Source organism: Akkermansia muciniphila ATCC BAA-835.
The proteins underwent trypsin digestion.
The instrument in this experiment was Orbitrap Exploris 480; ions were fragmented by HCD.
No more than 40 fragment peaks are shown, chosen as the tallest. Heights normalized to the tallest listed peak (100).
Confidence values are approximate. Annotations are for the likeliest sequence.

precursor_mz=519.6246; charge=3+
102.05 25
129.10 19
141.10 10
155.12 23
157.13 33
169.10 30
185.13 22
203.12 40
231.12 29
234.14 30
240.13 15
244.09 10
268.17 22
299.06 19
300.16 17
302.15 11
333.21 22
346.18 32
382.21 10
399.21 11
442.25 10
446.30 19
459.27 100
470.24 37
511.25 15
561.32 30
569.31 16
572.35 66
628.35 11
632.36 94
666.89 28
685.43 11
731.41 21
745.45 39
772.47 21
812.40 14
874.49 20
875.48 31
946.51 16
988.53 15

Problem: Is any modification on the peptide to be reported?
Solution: Modifications to report: none.

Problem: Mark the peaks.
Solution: 346.18 [y3]; 459.27 [y4]; 572.35 [y5]; 685.43 [y6]; 772.47 [y7]; 875.48 [y8]; 946.51 [y9]; 185.13 [b2]; 442.25 [y4-NH3]; 157.13 [a2]

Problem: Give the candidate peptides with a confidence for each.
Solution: ALLANQACSLILNGR
Reliability: very strong
Probably co-isolated: VMAPAVNELADIVSK, 3+, precursor 519.62. Ions: 231.12 [b2]; 234.14 [y2]; 302.15 [b3]; 333.21 [y3]; 446.30 [y4]; 470.24 [b5]; 561.32 [y5]; 569.31 [b6]; 632.36 [y6]; 745.45 [y7]; 874.49 [y8]; 988.53 [y9]